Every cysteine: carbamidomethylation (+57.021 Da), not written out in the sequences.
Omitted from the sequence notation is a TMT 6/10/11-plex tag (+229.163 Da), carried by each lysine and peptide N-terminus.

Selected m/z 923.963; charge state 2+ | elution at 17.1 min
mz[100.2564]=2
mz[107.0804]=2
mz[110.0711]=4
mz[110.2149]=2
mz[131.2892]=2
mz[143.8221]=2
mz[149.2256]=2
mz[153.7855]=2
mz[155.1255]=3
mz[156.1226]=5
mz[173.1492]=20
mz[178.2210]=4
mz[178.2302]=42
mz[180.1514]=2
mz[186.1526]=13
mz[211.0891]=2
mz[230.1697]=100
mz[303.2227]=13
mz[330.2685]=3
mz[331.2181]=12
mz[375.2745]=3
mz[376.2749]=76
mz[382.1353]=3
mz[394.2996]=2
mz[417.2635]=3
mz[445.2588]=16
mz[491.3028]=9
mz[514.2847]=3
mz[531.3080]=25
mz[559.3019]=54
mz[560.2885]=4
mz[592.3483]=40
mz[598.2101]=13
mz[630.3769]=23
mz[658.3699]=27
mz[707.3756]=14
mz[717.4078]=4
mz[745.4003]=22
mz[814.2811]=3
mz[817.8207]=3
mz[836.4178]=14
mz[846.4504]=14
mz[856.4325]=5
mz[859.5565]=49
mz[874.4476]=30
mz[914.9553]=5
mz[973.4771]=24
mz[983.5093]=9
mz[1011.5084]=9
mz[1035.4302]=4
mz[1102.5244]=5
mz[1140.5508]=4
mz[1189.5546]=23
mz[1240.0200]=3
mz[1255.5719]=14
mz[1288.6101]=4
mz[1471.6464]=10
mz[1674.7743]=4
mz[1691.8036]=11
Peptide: TNNVSEHEDTDK - 99%
Calculated mass: 1845.9110 Da | Bonds covered: 11 of 11 | Taxon: Rattus norvegicus
Identified fragments: 110.0711 (immonium H), 230.1697 (intact tag), 303.2227 (a1), 331.2181 (b1), 376.2749 (y1), 382.1353 (internal HED), 417.2635 (a2), 445.2588 (b2), 491.3028 (y2), 531.3080 (a3), 559.3019 (b3), 592.3483 (y3), 630.3769 (a4), 658.3699 (b4), 707.3756 (y4), 717.4078 (a5), 745.4003 (b5), 836.4178 (y5), 846.4504 (a6), 856.4325 (b6-H2O), 874.4476 (b6), 914.9553 (precursor-H2O++), 973.4771 (y6), 983.5093 (a7), 1011.5084 (b7), 1102.5244 (y7), 1140.5508 (b8), 1189.5546 (y8), 1255.5719 (b9), 1288.6101 (y9), 1471.6464 (b11)

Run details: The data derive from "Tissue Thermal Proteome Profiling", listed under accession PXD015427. The sample was prepared from Rattus norvegicus. Digested with trypsin. Data were collected with HCD fragmentation on Q Exactive.